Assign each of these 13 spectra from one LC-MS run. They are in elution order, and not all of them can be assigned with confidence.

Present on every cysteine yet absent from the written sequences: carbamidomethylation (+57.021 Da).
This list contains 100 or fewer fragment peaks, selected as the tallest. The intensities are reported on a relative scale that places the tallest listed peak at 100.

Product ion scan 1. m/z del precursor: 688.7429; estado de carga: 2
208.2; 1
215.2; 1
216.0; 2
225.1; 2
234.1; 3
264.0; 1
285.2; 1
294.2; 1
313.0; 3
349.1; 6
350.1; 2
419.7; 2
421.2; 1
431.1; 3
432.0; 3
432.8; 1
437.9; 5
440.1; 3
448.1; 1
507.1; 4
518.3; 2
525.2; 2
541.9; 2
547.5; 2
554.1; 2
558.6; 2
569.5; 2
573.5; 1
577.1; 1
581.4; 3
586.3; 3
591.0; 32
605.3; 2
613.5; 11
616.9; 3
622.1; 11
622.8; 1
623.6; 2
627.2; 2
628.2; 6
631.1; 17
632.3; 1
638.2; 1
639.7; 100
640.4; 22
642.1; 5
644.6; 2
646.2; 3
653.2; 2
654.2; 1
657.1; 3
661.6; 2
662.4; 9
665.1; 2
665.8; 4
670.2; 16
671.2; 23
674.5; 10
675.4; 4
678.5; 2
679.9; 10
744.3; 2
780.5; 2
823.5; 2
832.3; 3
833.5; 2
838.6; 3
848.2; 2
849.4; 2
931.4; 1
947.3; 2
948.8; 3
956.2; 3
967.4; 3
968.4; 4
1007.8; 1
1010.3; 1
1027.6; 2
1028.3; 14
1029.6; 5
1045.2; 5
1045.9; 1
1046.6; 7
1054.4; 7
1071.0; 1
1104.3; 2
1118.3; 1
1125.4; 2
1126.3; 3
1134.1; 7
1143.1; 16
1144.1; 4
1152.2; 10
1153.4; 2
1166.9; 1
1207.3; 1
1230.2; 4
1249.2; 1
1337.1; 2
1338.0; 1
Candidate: SHSGS[+79.9663]S[+79.9663]PEVDSK [55%] or SHS[+79.9663]GSS[+79.9663]PEVDSK [40%]
The doubt is over which residue is modified.
Taxon: Mus musculus
Identified fragments under the best match: y(2) (234.1), y(3) (349.1), y(6) (674.5), y(10) (1152.2), b(2) (225.1), b(9) (1028.3), b(10) (1143.1), b(11) (1230.2), y(2)-H2O (216.0), y(4)-NH3 (431.1), y(9)-H3PO4 (967.4), y(10)-H3PO4 (1054.4), b(10)-H3PO4 (1045.2), prec-H3PO4(2+) (639.7), prec-H2O(2+) (679.9), y(3) iso1 (350.1), y(6) iso1 (675.4), b(10) iso1 (1144.1), y(10) iso1 (1153.4)

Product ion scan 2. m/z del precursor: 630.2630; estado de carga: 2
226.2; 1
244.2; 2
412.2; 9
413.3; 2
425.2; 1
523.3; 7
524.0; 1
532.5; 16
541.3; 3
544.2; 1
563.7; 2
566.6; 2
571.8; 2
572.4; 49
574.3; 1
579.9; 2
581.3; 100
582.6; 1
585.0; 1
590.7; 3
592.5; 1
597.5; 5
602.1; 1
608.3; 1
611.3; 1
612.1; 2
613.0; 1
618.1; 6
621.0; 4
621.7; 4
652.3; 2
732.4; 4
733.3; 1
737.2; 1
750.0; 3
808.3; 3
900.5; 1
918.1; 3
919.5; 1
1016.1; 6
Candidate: RGAS[+79.9663]AASS[+79.9663]PAPK [70%] or RGAS[+79.9663]AAS[+79.9663]SPAPK [15%]
The doubt is over which residue is modified.
Taxon: Mus musculus
Identified fragments under the best match: y(2) (244.2), y(4) (412.2), y(8) (808.3), b(5) (523.3), b(5)-H3PO4 (425.2), prec-H3PO4(2+) (581.3), y(4) iso1 (413.3)

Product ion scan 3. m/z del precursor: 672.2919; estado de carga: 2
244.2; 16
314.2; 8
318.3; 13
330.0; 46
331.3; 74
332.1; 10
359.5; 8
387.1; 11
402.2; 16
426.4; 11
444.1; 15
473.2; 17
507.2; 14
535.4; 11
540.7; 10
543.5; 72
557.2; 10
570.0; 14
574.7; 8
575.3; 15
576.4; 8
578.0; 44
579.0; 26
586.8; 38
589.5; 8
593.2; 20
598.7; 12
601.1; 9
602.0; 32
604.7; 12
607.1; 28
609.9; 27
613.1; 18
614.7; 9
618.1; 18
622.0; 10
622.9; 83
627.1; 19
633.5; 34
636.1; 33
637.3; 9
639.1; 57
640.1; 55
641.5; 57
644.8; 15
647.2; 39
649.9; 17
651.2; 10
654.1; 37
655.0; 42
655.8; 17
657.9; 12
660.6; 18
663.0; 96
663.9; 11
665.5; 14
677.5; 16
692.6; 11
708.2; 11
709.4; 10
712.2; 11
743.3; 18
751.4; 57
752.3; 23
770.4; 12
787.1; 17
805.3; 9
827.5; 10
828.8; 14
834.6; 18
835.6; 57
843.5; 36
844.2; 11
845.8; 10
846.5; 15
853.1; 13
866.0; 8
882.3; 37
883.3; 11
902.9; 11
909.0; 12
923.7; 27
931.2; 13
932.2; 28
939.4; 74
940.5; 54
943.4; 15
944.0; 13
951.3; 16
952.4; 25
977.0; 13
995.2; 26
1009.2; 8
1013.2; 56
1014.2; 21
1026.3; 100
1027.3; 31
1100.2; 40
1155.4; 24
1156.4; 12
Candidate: TSESGMDYAASPK [99%]
Mods: none | Elemental formula: C55H86N14O23S | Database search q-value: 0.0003 | Taxon: Mus musculus | Residues whose order the peaks leave open: T1-S2, P12-K13
Identified fragments: y(2) (244.2), y(3) (331.3), y(4) (402.2), y(5) (473.2), y(6) (636.1), y(7) (751.4), y(8) (882.3), y(9) (939.4), y(10) (1026.3), y(11) (1155.4), y(11)(2+) (578.0), b(6) (593.2), b(7) (708.2), b(10) (1013.2), b(11) (1100.2), b(4)-H2O (387.1), b(5)-H2O (444.1), b(10)-H2O (995.2), prec-H2O(2+) (663.0), y(6) iso1 (637.3), y(7) iso1 (752.3), y(8) iso1 (883.3), y(9) iso1 (940.5), b(10) iso1 (1014.2), y(10) iso1 (1027.3), y(11) iso1 (1156.4)

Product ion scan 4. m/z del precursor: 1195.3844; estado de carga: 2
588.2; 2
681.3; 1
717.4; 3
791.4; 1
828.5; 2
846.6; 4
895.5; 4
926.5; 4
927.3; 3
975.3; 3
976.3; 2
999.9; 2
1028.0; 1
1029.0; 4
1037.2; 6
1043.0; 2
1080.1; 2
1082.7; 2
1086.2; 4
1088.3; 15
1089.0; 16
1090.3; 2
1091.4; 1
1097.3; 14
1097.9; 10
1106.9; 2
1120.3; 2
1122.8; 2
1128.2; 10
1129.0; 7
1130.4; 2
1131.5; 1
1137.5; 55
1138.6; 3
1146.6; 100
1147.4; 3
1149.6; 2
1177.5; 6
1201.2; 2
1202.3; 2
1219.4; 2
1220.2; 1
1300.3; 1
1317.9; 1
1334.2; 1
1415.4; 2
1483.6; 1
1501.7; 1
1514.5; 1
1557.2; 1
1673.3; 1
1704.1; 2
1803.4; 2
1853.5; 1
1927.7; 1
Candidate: AFGES[+79.9663]STES[+79.9663]DEDEEEGCSHK [40%] or AFGESS[+79.9663]TES[+79.9663]DEDEEEGCSHK [40%] or AFGESST[+79.9663]ES[+79.9663]DEDEEEGCSHK [10%]
The doubt is over which residue is modified.
Taxon: Mus musculus
Identified fragments under the best match: y(5) (588.2), y(6) (717.4), y(7) (846.6), y(8) (975.3), y(9) (1090.3), y(10) (1219.4), b(12) (1415.4), b(8)-H3PO4 (791.4), prec-H3PO4(2+) (1146.6), y(8) iso1 (976.3), y(9) iso1 (1091.4)

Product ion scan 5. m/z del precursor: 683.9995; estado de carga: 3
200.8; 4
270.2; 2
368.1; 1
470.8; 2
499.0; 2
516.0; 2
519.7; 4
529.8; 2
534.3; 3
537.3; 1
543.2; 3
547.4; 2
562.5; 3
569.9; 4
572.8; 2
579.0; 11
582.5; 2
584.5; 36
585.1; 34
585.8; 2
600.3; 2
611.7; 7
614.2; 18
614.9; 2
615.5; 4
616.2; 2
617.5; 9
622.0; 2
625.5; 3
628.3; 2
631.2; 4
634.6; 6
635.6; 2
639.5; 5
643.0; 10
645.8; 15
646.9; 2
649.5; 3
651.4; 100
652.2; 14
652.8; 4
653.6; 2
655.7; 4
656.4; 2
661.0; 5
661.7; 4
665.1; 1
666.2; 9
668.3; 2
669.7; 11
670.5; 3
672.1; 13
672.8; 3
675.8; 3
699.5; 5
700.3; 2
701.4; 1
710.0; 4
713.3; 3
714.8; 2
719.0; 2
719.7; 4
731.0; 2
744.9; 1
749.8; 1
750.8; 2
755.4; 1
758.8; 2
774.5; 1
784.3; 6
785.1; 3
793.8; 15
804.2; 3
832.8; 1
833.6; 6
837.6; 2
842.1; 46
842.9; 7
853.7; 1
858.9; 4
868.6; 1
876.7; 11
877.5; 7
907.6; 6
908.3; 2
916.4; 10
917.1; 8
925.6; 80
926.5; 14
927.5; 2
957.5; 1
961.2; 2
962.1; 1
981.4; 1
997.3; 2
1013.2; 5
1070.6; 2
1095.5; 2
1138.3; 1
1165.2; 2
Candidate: TVS[+79.9663]PSTIRDGPSSAPATPTK [95%]
Mods: phosphorylation on S3 | Elemental formula: C83H141N24O34P | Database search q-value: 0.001 | Taxon: Mus musculus | Residues whose order the peaks leave open: T1-V2, P4-T6, R8-A14, P15-K20
Identified fragments: y(6) (614.2), y(13)(2+) (643.0), y(14)(2+) (699.5), y(17)(2+) (842.1), y(18)(2+) (925.6), y(18)(3+) (617.5), y(18)-H3PO4(2+) (876.7), y(18)-H2O(2+) (916.4), b(14)-H3PO4(2+) (669.7), y(16)(2+) or b(16)-H2O(2+) (793.8), prec-H3PO4(3+) (651.4)

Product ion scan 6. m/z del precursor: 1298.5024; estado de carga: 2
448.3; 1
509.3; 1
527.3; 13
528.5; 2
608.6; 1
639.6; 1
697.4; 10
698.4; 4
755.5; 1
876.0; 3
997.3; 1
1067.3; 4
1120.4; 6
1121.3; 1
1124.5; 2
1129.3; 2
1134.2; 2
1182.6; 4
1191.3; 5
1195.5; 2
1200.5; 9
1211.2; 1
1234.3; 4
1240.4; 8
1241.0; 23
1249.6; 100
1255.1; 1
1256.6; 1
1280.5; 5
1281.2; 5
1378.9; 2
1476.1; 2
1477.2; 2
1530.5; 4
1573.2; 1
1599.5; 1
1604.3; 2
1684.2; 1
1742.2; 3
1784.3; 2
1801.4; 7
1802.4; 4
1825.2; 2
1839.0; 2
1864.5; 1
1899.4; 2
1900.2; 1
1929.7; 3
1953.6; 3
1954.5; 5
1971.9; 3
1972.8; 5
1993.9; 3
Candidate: KSNCLGTDEDS[+79.9663]QDS[+79.9663]SDGIPSAPR [65%] or KSNCLGTDEDS[+79.9663]QDSS[+79.9663]DGIPSAPR [10%] or KSNCLGT[+79.9663]DEDSQDS[+79.9663]SDGIPSAPR [10%]
The doubt is over which residue is modified.
Taxon: Mus musculus
Identified fragments under the best match: y(5) (527.3), y(7) (697.4), y(18) (1993.9), y(20)(2+) (1134.2), y(21)(2+) (1191.3), y(22)(2+) (1234.3), b(10) (1120.4), b(13) (1530.5), b(16) (1899.4), b(14)-H3PO4 (1599.5), b(16)-H3PO4 (1801.4), b(18)-H3PO4 (1971.9), prec-H3PO4(2+) (1249.6), y(5) iso1 (528.5), y(7) iso1 (698.4), b(10) iso1 (1121.3), b(16)-H3PO4 iso1 (1802.4), b(16) iso1 (1900.2), b(18)-H3PO4 iso1 (1972.8)

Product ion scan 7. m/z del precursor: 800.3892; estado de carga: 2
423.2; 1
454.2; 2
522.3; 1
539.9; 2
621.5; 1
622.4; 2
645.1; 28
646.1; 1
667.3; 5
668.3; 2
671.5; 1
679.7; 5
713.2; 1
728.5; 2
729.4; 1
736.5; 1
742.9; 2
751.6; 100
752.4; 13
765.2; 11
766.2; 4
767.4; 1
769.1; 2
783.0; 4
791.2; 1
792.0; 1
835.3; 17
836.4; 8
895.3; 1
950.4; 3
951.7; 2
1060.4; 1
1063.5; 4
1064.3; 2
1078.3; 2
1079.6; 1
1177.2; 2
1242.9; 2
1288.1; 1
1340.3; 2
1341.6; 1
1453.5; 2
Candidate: SGS[+79.9663]PKLDPSEVYLK [95%]
Mods: phosphorylation on S3 | Elemental formula: C68H111N16O26P | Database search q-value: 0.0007 | Taxon: Mus musculus | Residues whose order the peaks leave open: S1-G2, P4-K5, P8-Y12, L13-K14
Identified fragments: y(7) (835.3), y(8) (950.4), y(9) (1063.5), y(11)(2+) (645.1), y(12)(2+) (728.5), b(7) (765.2), b(12) (1340.3), y(12)-H3PO4(2+) (679.7), b(7)-H3PO4 (667.3), prec-H3PO4(2+) (751.6), b(7)-H3PO4 iso1 (668.3), b(7) iso1 (766.2), y(7) iso1 (836.4), y(9) iso1 (1064.3)

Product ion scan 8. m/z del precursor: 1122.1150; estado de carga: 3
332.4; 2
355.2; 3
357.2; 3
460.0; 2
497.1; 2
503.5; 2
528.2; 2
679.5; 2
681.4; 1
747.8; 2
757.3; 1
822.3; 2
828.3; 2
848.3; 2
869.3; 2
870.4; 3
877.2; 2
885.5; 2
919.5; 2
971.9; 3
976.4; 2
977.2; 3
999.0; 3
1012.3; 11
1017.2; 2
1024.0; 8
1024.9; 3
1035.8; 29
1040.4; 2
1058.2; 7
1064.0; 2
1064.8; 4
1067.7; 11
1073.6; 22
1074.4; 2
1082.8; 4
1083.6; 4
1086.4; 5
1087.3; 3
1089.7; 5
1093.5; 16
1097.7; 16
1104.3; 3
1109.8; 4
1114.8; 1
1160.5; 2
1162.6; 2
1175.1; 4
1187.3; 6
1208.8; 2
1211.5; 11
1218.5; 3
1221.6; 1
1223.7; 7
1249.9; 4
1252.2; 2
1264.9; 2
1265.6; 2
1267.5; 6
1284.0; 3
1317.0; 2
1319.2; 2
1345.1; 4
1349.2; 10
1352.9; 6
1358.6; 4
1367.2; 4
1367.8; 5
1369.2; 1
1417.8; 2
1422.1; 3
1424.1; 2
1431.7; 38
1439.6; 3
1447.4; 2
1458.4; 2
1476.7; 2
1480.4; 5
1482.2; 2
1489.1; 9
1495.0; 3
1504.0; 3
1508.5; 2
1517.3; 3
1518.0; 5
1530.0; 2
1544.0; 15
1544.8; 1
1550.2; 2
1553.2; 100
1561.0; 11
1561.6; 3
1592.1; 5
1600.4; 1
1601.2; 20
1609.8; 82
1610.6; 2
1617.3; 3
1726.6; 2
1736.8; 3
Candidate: DDGDEEGLLTHS[+79.9663]EEELEHSQDTDAEDGALQ [45%] or DDGDEEGLLTHSEEELEHS[+79.9663]QDTDAEDGALQ [30%] or DDGDEEGLLTHSEEELEHSQDT[+79.9663]DAEDGALQ [10%] or DDGDEEGLLT[+79.9663]HSEEELEHSQDTDAEDGALQ [10%]
The doubt is over which residue is modified.
Taxon: Mus musculus
Identified fragments under the best match: y(21)(2+) (1211.5), y(22)(2+) (1267.5), y(24)(2+) (1352.9), b(15) (1736.8), b(21)(2+) (1223.7), b(24)(2+) (1367.2), b(25)(2+) (1431.7), b(26)(2+) (1489.1), b(27)(3+) (1012.3), b(28)(2+) (1553.2), b(28)(3+) (1035.8), b(29)(2+) (1609.8), b(29)(3+) (1073.6), y(22)-H3PO4(2+) (1218.5), b(28)-H3PO4(2+) (1504.0), b(28)-H2O(2+) (1544.0), b(29)-H3PO4(2+) (1561.0), b(29)-H2O(3+) (1067.7)

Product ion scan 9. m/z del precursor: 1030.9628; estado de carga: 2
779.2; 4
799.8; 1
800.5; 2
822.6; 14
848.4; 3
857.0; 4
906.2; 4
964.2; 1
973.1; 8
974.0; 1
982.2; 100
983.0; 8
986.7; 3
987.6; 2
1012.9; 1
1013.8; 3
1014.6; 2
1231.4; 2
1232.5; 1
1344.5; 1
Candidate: SYS[+79.9663]SPDITQALQEEEKR [50%] or SYSS[+79.9663]PDITQALQEEEKR [30%]
The doubt is over which residue is modified.
Taxon: Mus musculus
Identified fragments under the best match: y(13)(2+) (779.2), y(14)(2+) (822.6), y(15)(2+) (906.2), y(6)-H2O (800.5), y(15)-H3PO4(2+) (857.0), prec-H3PO4(2+) (982.2)

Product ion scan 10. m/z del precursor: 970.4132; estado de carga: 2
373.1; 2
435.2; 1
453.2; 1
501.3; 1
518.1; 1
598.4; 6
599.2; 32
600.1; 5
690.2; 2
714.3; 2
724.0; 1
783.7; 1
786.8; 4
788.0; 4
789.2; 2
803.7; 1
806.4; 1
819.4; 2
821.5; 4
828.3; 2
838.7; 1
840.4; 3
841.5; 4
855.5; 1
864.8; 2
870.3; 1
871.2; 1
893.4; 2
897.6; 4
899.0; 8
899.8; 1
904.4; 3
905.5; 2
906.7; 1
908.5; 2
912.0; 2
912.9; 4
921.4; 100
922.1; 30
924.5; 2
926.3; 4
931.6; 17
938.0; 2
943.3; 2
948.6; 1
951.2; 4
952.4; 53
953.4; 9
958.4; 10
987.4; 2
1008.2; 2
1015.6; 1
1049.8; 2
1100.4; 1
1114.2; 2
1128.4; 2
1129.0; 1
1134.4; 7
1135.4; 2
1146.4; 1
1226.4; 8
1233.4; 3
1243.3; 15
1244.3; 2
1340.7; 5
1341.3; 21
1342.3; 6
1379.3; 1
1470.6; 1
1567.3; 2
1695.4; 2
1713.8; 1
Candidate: SIS[+79.9663]HDSVFCLDPEPEK [90%] or SISHDS[+79.9663]VFCLDPEPEK [5%]
The doubt is over which residue is modified.
Mods: phosphorylation on S3 | Elemental formula: C80H123N20O32PS | Taxon: Mus musculus | Residues whose order the peaks leave open: S1-S3, H4-S6, F8-L10, P12-K16
Identified fragments under the best match: y(5) (599.2), y(9) (1134.4), y(10) (1233.4), y(13)(2+) (786.8), b(10) (1226.4), b(11) (1341.3), y(14)-H3PO4(2+) (821.5), b(10)-H3PO4 (1128.4), b(11)-H3PO4 (1243.3), b(12)-H3PO4 (1340.7), prec-H3PO4(2+) (921.4), y(5) iso1 (600.1), y(9) iso1 (1135.4), b(11)-H3PO4 iso1 (1244.3), b(11) iso1 (1342.3)

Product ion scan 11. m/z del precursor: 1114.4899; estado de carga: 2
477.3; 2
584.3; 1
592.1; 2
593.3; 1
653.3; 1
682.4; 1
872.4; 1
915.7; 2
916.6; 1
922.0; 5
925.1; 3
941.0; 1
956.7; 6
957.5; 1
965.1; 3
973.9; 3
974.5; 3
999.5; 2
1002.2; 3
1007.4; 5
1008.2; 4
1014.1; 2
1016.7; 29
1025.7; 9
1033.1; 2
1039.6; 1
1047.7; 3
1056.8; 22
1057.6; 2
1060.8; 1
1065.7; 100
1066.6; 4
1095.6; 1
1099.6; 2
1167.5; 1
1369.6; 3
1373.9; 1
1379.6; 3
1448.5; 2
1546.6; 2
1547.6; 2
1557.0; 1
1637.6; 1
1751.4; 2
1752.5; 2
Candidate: S[+79.9663]NSQGKS[+79.9663]PDLHLLVDVACK [45%] or SNS[+79.9663]QGKS[+79.9663]PDLHLLVDVACK [40%]
The doubt is over which residue is modified.
Taxon: Mus musculus
Identified fragments under the best match: y(4) (477.3), y(12) (1379.6), y(17)(2+) (973.9), y(17)-H3PO4(2+) (925.1), y(17)-H2O(2+) (965.1), b(6)-H3PO4 (584.3), prec-H3PO4(2+) (1065.7)

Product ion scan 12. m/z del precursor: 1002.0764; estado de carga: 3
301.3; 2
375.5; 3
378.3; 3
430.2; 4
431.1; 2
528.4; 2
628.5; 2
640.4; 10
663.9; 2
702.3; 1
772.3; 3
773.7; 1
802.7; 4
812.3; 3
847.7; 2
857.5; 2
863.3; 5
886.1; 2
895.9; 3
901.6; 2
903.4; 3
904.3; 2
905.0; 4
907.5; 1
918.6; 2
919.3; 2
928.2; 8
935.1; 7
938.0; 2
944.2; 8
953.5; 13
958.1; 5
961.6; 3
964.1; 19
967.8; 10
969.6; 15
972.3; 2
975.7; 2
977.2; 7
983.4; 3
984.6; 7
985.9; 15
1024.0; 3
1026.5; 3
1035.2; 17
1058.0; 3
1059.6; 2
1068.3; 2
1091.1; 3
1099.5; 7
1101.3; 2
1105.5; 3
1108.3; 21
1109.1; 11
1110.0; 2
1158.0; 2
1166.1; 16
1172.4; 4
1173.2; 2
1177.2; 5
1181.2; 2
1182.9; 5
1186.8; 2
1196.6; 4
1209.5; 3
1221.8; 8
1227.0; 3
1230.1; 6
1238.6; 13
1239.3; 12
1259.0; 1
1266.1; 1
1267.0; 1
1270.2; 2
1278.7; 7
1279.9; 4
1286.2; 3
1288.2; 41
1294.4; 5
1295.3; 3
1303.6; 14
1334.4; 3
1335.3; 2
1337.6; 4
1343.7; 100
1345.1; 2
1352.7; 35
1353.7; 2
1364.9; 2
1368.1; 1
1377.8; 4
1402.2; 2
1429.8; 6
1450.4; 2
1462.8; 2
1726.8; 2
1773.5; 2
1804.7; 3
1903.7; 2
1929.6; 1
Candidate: NWEDEDFYDS[+79.9663]DDDTFLDRTGLVEK [98%]
Mods: phosphorylation on S10 | Elemental formula: C127H179N30O53P | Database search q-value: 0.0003 | Taxon: Mus musculus | Residues whose order the peaks leave open: D4-E5, S10-D13, T14-E23
Identified fragments: y(11) (1278.7), y(15)(2+) (895.9), y(16)(2+) (953.5), y(17)(2+) (1035.2), y(18)(2+) (1108.3), y(19)(2+) (1166.1), y(21)(2+) (1288.2), y(22)(2+) (1352.7), y(23)(3+) (964.1), b(3) (430.2), b(23)(2+) (1429.8), y(6)-H2O (628.5), y(17)-H3PO4(2+) (985.9), y(18)-H3PO4(2+) (1059.6), y(21)-H3PO4(2+) (1239.3), y(22)-H3PO4(2+) (1303.6), y(22)-H2O(2+) (1343.7), b(9)-H2O (1196.6), prec-H3PO4(3+) (969.6), y(11) iso1 (1279.9)

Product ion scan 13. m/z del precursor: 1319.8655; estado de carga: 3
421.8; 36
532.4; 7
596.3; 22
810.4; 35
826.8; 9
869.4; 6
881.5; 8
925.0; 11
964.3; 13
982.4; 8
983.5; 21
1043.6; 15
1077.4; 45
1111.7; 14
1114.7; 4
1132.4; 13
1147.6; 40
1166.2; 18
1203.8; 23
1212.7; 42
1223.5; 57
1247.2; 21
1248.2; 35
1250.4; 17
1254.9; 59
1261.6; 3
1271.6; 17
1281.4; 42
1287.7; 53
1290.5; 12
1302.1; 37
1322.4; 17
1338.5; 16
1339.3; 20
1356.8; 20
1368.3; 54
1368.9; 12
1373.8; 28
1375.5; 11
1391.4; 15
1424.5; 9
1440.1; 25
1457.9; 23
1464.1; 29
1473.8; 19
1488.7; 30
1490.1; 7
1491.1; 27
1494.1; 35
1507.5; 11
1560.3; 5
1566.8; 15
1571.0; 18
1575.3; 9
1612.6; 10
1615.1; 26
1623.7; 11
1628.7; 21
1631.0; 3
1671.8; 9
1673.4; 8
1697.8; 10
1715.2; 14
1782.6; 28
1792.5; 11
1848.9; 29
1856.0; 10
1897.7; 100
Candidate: KGELM[+15.9949]ENDQDAMEYS[+79.9663]S[+79.9663]EEEEVDLQTALTGYQTK [60%] or KGELM[+15.9949]ENDQDAMEY[+79.9663]S[+79.9663]SEEEEVDLQTALTGYQTK [20%] or KGELM[+15.9949]ENDQDAMEY[+79.9663]SS[+79.9663]EEEEVDLQTALTGYQTK [15%]
The doubt is over which residue is modified.
Taxon: Mus musculus
Identified fragments under the best match: y(5) (596.3), y(7) (810.4), y(8) (881.5), y(9) (982.4), y(11) (1223.5), y(12) (1338.5), y(14) (1566.8), y(21)(2+) (1290.5), y(26)(2+) (1571.0), b(13) (1507.5), b(22)(2+) (1368.3), b(23)(2+) (1424.5), b(24)(2+) (1488.7), b(27)(2+) (1631.0), b(31)(2+) (1856.0), y(25)-H3PO4(2+) (1464.1), b(9)-H2O (1043.6), b(19)-H3PO4(2+) (1147.6), b(21)-H3PO4(2+) (1261.6), b(23)-H3PO4(2+) (1375.5), b(25)-H3PO4(2+) (1490.1), b(30)-H2O(2+) (1782.6), b(32)-H2O(2+) or b(32)-NH3(2+) (1897.7), prec-H3PO4(3+) (1287.7)

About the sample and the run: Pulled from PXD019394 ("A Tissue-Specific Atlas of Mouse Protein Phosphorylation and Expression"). The sample derives from Mus musculus. Sample conditions: run type: fraction series; material: testis; extract: phosphopeptides, SCX-IMAC enrichment; fraction: 7. The protease here was trypsin. The instrument in this experiment was LTQ Orbitrap; ions were fragmented by CID. The fragment scans are low resolution (about ±0.5 m/z).